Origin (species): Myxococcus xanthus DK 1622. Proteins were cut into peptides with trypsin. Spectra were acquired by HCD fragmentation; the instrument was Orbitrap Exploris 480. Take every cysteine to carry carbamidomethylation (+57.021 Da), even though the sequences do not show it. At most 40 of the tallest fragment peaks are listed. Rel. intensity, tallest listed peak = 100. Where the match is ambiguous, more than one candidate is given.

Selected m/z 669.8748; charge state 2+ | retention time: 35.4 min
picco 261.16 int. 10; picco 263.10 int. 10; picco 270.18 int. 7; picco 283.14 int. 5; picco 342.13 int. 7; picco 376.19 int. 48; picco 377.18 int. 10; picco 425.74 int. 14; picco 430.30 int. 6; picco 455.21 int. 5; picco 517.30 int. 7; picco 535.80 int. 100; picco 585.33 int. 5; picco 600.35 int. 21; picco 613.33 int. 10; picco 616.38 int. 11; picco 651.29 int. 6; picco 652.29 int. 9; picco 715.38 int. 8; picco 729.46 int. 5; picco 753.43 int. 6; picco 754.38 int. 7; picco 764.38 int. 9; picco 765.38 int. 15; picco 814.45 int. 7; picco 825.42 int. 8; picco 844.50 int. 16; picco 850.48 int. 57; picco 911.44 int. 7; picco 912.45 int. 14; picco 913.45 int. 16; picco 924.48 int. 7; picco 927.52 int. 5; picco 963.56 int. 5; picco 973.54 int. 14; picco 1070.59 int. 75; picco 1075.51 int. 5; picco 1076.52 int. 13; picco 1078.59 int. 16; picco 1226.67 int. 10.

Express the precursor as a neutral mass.
That works out to 1337.735 Da: (m/z − 1.00728) × 2.

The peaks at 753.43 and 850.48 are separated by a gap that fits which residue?
gap=97.05; residue=proline (P); residue mass=97.05

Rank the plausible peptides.
LFDLPHVLEGAK, probability 99%

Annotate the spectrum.
| m/z | ion |
|---|---|
| 261.16 | b2 |
| 376.19 | b3 |
| 425.74 | y8²⁺ |
| 517.30 | y5 |
| 613.33 | y11²⁺ |
| 753.43 | y7 |
| 850.48 | y8 |
| 963.56 | y9 |
| 1078.59 | y10 |

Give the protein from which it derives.
O-methyltransferase family protein (MXAN_2296, Q1DA06), residues 203 to 214.

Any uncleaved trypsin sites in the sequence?
Count: 0.

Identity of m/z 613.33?
The m/z 613.33 peak is y11²⁺, meaning the last 11 residues (FDLPHVLEGAK), charge 2+.

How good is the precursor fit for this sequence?
With a calculated m/z of 669.8744, the error comes to +0.5 ppm.